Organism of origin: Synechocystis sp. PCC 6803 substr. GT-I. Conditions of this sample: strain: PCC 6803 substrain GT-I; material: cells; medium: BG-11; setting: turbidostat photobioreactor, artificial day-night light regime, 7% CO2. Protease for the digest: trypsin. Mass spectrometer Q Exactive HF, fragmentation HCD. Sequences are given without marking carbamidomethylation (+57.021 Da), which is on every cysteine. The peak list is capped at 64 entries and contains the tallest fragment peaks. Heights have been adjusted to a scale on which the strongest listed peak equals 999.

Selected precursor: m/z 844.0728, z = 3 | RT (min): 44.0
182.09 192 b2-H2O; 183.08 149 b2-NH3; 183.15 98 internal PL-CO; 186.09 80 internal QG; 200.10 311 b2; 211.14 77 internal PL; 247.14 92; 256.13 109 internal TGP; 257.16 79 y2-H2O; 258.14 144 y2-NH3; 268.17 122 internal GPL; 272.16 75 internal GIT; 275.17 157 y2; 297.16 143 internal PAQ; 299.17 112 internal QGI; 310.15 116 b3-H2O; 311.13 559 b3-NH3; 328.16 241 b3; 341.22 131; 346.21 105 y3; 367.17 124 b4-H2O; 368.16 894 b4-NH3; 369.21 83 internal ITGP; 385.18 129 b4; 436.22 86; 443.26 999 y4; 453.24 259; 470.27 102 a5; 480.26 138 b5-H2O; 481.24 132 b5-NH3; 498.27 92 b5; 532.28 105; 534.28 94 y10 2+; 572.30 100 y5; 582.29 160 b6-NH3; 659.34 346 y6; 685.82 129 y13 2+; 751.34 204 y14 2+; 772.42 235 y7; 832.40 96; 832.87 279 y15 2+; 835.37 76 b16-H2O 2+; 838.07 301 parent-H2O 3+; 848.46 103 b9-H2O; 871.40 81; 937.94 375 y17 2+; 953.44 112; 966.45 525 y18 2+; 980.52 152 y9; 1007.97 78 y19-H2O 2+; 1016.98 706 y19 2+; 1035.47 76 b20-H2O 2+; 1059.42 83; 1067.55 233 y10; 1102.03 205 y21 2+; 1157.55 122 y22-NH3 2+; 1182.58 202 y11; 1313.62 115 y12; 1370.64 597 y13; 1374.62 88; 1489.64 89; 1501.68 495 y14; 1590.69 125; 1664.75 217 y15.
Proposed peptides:
* QAQGITGPLYMGMDSHALSEPAQK, probability 99%
Modified residues: none
Calculated mass: 2529.1992 Da
Precursor error: -1.0 ppm
Matched intensity: 90%
Protein: Phosphoglucomutase (pgm, P74643)
Taxon: Synechocystis sp.
Residues the ladder does not order: Q1-A2, P8-L9, H16-A17, Q23-K24